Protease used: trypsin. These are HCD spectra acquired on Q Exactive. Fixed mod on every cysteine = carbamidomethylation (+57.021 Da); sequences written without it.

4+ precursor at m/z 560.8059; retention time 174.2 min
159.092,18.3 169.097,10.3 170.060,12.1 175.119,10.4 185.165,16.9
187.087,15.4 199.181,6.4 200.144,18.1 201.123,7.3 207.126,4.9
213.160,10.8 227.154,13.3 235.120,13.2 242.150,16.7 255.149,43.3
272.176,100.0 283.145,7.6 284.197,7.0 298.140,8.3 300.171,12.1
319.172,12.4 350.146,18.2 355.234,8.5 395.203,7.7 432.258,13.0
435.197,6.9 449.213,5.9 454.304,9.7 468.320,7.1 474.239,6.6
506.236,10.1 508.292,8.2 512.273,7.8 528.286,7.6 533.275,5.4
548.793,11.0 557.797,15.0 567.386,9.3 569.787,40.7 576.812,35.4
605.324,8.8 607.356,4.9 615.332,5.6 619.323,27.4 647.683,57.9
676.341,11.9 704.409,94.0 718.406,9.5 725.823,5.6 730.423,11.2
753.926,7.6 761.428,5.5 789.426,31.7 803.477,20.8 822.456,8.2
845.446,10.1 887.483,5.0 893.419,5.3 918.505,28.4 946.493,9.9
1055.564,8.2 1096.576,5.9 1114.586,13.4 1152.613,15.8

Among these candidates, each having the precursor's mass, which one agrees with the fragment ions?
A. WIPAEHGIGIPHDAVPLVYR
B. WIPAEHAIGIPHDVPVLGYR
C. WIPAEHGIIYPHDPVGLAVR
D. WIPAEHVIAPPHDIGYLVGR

Answer: B, WIPAEHAIGIPHDVPVLGYR.

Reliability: confident, 99%
Peak assignments: [(272.18, "a2"), (704.41, "y6"), (647.68, "y18+++"), (576.81, "y10++"), (918.51, "y8"), (619.32, "int(PAEHAI)"), (803.48, "y7"), (159.09, "imm(W)"), (350.15, "int(PHD)"), (185.17, "int(VL-CO)"), (242.15, "int(AIG)"), (1152.61, "y10"), (235.12, "int(PH)"), (300.17, "b2"), (213.16, "int(VL)"), (175.12, "y1"), (169.10, "int(PA)"), (506.24, "int(PAEHA)"), (718.41, "y13++"), (355.23, "int(AIGI)"), (298.14, "int(PAE)"), (508.29, "y4"), (822.46, "y15++"), (1055.56, "y9"), (395.20, "y3"), (528.29, "y9++"), (753.93, "y14++"), (284.20, "int(IGI)"), (435.20, "int(PAEH)"), (449.21, "int(PHDV)"), (615.33, "y17+++"), (607.36, "y5"), (207.13, "int(PH-CO)")]